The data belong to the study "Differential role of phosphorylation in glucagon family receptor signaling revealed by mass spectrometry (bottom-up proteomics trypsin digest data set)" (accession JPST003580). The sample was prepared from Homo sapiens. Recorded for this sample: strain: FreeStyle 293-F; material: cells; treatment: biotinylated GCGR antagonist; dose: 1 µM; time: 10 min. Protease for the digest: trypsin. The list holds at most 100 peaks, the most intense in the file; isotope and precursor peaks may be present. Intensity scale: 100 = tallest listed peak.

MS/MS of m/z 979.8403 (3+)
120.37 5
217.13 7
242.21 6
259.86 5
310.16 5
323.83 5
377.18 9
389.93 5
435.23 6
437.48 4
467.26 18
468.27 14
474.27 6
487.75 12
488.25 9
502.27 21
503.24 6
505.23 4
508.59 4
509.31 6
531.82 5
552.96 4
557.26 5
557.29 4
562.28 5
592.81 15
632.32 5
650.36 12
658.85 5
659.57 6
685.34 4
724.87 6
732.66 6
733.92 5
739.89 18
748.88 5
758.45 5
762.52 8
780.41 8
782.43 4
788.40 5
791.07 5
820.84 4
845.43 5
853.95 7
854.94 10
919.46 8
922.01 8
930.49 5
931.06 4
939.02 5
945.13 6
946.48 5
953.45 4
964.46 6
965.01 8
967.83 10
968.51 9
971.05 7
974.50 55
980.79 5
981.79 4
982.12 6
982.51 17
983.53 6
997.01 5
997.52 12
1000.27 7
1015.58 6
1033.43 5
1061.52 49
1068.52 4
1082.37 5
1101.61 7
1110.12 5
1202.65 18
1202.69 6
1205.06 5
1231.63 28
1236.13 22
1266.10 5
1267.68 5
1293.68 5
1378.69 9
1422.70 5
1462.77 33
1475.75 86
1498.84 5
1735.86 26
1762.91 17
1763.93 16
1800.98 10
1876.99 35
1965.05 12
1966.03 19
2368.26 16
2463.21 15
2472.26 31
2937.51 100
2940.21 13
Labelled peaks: 377.18 y3, 505.23 y4, 974.50 y9, 487.75 y9²⁺, 1061.52 y10, 1231.63 y12, 1378.69 y13, 1475.75 y14, 1735.86 y16, 1236.13 y23²⁺, 467.26 b6, 788.40 b9, 1101.61 b12, 1202.65 b13, 650.36 b14²⁺, 1462.77 b15, 780.41 b16²⁺, 853.95 b17²⁺, 1876.99 b19, 982.51 b20²⁺, 953.45 y18-H2O²⁺, 592.81 b13-H2O²⁺, 2937.51 precursor, 502.27 int PFGLS
ID: AGGPAIPSHLLSTPYPFGLSPSSVVQDSR (90%)
PTMs: none
Formula: C132H205N35O41
Calculated mass: 2936.5032 Da
Precursor mass error: -1.4 ppm
Intensity explained: 52%
Bonds covered: 12 of 28
Species: Homo sapiens
Residues whose order the peaks leave open: A1-I6, P7-H9, L10-S12, G18-L19, P21-V25, D27-R29